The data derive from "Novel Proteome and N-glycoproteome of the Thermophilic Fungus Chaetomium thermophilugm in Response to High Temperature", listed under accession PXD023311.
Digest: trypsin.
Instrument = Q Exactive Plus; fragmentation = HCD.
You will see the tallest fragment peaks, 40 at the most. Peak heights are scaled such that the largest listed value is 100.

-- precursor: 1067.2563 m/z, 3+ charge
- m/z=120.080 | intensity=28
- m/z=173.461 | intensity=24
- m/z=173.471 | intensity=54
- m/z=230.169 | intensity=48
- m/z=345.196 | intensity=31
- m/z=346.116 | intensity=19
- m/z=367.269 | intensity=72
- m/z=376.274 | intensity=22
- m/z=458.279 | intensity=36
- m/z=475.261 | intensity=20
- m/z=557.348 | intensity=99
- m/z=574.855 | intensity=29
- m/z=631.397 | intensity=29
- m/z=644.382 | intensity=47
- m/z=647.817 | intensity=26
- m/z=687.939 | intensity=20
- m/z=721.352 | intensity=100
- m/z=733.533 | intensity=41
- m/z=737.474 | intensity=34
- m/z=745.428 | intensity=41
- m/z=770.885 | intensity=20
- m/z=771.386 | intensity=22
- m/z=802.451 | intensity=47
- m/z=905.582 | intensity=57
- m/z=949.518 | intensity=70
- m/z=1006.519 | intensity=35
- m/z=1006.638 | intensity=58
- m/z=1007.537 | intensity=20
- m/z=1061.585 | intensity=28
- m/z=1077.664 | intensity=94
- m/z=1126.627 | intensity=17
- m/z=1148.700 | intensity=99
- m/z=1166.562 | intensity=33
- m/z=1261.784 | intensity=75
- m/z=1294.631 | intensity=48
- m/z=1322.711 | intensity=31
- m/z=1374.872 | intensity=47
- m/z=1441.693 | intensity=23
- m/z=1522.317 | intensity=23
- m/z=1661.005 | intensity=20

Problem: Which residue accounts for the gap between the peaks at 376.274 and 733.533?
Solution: The gap is 357.259, which matches lysine (K) with a TMT 6/10/11-plex tag, residue mass 357.258.

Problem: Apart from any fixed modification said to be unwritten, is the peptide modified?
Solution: Yes; a TMT 6/10/11-plex tag on the N-terminus, carbamidomethylation on C9, a TMT 6/10/11-plex tag on K23 and a TMT 6/10/11-plex tag on K24.

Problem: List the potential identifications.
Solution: [+229.1629]-DLVSTGFGC[+57.0215]QFVADVLLAATGDK[+229.1629]K[+229.1629] (confident, 99%)

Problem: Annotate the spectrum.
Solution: 120.080 (imm F) | 230.169 (tag ion) | 345.196 (b1) | 346.116 (int. GC[+57.0215]Q) | 367.269 (y2++) | 376.274 (y1) | 458.279 (b2) | 557.348 (b3) | 574.855 (y7++) | 631.397 (y8++) | 644.382 (b4) | 687.939 (y9++) | 733.533 (y2) | 737.474 (y10++) | 745.428 (b5) | 802.451 (b6) | 905.582 (y4) | 949.518 (b7) | 1006.638 (y5) | 1061.585 (parent-NH3+++) | 1077.664 (y6) | 1148.700 (y7) | 1166.562 (b9) | 1261.784 (y8) | 1294.631 (b10) | 1374.872 (y9) | 1441.693 (b11)

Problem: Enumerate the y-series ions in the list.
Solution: y1, y2, y4, y5, y6, y7, y8, y9 and y10.

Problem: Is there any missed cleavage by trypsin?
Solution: 1 skipped, after K23.

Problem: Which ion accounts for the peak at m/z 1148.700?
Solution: Peak at m/z 1148.700, assigned y7: the last 7 residues (AATGDKK), charge 1+.

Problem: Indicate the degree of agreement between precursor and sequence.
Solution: Computed m/z 1067.2595, giving -3.0 ppm error.